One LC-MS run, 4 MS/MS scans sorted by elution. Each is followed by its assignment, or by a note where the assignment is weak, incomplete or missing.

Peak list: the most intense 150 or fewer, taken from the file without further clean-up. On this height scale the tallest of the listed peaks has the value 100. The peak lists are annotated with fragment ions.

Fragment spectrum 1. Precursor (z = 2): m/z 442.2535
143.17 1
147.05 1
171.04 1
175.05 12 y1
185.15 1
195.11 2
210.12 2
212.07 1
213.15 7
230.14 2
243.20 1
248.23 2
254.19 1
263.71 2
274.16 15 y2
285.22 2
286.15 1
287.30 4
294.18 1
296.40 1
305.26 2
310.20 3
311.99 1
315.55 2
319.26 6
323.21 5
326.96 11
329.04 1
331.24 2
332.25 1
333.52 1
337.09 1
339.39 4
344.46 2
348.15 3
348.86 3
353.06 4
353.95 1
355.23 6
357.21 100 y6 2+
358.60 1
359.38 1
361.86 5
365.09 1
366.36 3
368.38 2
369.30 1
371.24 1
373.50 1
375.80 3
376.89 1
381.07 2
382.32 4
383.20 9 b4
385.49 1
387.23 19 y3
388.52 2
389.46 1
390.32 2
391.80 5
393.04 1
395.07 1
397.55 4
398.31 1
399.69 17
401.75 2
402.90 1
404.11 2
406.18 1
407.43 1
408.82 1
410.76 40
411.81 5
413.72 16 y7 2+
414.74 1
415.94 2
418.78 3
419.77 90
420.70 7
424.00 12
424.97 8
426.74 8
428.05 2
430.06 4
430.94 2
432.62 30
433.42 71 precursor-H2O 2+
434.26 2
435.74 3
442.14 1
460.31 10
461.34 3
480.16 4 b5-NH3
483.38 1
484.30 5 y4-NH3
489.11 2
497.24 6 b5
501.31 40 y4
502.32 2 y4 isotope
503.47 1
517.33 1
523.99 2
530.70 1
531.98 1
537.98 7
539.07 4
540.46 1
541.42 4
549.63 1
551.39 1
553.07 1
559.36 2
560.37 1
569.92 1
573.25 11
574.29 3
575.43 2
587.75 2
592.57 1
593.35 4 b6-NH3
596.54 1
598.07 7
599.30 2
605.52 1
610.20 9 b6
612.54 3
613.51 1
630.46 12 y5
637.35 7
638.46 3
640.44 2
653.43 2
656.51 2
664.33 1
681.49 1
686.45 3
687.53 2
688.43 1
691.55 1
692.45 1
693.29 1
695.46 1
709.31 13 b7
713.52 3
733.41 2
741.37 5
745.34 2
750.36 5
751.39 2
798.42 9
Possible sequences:
#1 GLT(-18.01)ENIVR (90%)
Mass error: +0.1 ppm | Bond coverage: 7 of 7 | Organism: Staphylococcus aureus | Residues whose order the peaks leave open: none

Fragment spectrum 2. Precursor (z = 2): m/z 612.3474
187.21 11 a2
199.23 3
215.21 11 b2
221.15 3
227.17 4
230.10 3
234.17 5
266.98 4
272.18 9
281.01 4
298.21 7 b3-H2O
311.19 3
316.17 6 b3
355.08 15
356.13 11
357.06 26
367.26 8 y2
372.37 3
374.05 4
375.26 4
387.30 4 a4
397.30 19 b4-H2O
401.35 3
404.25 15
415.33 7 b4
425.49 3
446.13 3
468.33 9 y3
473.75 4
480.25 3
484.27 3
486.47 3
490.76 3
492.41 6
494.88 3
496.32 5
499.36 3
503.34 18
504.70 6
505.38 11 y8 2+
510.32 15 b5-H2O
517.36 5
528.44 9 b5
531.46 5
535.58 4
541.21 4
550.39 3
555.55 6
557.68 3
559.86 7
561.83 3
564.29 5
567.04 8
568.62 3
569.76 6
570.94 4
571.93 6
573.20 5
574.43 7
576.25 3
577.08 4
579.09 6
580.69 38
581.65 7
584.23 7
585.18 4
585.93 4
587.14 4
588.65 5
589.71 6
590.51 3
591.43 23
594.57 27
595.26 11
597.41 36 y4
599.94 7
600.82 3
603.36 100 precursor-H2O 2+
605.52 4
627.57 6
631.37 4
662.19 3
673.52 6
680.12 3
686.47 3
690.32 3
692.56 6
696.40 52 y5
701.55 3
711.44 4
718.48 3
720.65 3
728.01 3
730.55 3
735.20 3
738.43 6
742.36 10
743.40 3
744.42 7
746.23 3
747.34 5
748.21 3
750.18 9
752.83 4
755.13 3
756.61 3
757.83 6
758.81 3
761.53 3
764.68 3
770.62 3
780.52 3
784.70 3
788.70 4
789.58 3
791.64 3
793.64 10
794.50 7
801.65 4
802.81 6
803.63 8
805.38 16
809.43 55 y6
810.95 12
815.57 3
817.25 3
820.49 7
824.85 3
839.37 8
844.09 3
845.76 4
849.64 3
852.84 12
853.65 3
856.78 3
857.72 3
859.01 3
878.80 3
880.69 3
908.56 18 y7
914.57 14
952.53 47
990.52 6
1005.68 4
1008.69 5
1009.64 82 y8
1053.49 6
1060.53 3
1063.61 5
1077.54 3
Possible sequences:
#1 TITVLVETYK(+57.02) (25%)
#2 TITVLVE(+57.02)TYK (10%)

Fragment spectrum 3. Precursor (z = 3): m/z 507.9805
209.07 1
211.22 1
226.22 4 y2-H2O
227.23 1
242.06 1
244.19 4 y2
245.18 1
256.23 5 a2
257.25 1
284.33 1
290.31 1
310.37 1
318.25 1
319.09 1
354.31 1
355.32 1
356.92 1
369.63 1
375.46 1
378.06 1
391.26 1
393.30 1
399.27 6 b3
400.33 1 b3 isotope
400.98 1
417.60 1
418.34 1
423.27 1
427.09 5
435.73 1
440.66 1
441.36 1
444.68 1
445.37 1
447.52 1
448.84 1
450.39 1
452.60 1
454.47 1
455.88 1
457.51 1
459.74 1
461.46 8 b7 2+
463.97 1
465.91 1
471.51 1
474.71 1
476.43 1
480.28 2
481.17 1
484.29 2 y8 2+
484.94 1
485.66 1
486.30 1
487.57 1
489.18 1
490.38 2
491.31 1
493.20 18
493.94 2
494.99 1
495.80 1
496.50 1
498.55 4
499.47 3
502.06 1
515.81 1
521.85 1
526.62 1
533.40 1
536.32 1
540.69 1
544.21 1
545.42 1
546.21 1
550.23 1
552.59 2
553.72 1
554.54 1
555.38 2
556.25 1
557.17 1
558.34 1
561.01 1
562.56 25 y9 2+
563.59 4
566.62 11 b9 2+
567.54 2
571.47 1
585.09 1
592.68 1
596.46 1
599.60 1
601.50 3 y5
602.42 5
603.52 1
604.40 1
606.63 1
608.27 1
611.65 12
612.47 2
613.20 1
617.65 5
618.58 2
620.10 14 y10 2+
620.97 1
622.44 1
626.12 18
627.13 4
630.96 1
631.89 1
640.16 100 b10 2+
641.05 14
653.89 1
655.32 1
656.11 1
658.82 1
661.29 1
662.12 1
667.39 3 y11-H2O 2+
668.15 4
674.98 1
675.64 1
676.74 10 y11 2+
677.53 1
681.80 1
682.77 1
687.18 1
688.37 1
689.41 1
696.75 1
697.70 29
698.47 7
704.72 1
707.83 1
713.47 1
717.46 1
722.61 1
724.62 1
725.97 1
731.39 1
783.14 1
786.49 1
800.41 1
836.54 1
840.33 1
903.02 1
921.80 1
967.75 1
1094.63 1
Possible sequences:
#1 (+57.02)-LIDRPIRPLFPK (85%)
Mass error: +0.4 ppm | Bond coverage: 7 of 11 | Organism: Staphylococcus aureus | Residues whose order the peaks leave open: P5-R7, P8-L9, P11-K12

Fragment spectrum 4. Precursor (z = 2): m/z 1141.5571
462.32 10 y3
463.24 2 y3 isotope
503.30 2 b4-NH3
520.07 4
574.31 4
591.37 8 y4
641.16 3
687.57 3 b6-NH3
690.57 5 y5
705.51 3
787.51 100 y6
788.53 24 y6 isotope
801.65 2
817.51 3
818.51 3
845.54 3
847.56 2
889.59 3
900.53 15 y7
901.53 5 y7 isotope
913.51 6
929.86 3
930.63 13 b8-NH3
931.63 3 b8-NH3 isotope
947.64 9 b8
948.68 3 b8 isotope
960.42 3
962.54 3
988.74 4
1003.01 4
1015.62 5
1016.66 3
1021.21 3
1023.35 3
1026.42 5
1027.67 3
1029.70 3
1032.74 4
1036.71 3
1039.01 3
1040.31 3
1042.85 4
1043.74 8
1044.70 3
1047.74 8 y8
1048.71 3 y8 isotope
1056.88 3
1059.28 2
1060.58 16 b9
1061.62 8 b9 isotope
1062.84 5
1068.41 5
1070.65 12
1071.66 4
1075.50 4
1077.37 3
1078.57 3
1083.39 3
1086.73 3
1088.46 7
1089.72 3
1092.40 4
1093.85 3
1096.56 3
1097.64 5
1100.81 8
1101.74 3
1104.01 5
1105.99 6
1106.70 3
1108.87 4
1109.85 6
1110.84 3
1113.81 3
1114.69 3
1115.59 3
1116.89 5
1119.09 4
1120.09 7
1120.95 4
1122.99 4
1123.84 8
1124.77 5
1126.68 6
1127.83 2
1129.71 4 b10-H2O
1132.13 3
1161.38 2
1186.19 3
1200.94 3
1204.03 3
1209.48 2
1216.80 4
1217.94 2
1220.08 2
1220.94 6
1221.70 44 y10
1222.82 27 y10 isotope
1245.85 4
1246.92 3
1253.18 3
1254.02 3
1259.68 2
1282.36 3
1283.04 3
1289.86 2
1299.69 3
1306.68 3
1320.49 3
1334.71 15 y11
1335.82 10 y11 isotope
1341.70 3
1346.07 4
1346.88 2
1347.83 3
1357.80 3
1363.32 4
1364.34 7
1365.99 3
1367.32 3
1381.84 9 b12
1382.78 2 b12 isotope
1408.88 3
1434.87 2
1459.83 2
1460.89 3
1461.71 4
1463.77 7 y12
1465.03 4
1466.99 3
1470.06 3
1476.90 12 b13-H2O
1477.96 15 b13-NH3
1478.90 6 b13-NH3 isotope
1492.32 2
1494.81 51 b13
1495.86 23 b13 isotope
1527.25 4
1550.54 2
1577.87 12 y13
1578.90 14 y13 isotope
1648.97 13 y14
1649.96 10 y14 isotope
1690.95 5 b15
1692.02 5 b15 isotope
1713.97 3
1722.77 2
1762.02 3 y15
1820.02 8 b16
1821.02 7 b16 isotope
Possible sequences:
#1 IYNEIANEISSM(+15.99)IPVEWEK selected as M+1 (90%)
#2 LYNEIANEISSM(+15.99)IPVEWEK selected as M+1 (5%)
Bond coverage: 12 of 18 | Residues whose order the peaks leave open: I1-E4, W17-K19

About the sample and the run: In terms of species, the sample is from Staphylococcus aureus subsp. aureus str. Newman. Digest: trypsin. MS2 fragmentation method: CID. Fragment masses are of low resolution, good to about 0.5 m/z.